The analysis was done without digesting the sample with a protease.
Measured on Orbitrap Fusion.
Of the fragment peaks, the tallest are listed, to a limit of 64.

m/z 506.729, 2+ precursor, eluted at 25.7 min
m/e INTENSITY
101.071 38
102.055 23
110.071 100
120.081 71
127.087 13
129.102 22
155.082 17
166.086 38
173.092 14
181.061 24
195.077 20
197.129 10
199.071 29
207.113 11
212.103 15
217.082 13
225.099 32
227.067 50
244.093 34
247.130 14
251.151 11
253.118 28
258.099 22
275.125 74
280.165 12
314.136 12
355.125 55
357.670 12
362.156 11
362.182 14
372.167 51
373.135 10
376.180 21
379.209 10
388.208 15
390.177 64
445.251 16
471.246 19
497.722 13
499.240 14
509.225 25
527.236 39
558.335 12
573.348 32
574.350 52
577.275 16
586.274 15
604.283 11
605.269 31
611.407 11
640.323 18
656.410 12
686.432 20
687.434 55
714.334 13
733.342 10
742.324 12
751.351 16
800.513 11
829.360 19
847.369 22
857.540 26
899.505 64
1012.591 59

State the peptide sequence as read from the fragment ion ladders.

From precursor m/z 506.729 and charge 2+, the neutral mass comes to 1011.443 Da.

Take water plus a proton (19.018) as the start and read the y series from the C-terminus:
y1 166.086: +147.068 = F
y2 253.118: +87.032 = S
y3 390.177: +137.059 = H
y4 527.236: +137.059 = H
y5 640.323: +113.087 = L/I
The last y ion falls 372.13 short of MH+, which corresponds to an unread stretch

Here is the b series, read from the N-terminus and starting from a proton (1.007):
b(n) 373.135: +372.128 = an unread stretch
b(n) 847.369: +474.234 = an unread stretch
Mass difference, last b ion to MH+ minus H2O: 147.07 = F

Combined: [372.128 Da]LHHSF. These steps give only the mass of each gap. L is written for L/I.

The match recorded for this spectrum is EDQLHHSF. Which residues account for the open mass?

372.128: EDQ, 372.128 by calculation
Total: 1011.441 Da calculated, 1011.443 Da from the precursor.

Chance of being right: 99%
Labelled peaks: imm(H) 110.071 | internal-HH 275.125 | imm(F) 120.081 | y3 390.177 | b3-H2O 355.125 | y3-H2O 372.167 | b2-H2O 227.067 | y4 527.236 | imm(Q) 101.071 | y1 166.086 | internal-DQ 244.093 | internal-HS 225.099 | b5-H2O 605.269 | y2 253.118 | y4-H2O 509.225 | a1 102.055 | b7 847.369 | y6-NH3++ 376.180 | b7-H2O 829.360 | y5 640.323 | y6-NH3 751.351 | internal-LHH 388.208 | internal-HH-CO 247.130 | a2 217.082 | precursor-H2O++ 497.722 | b6-H2O 742.324 | internal-LH 251.151 | internal-HHS 362.156 | internal-QLH 379.209 | b3 373.135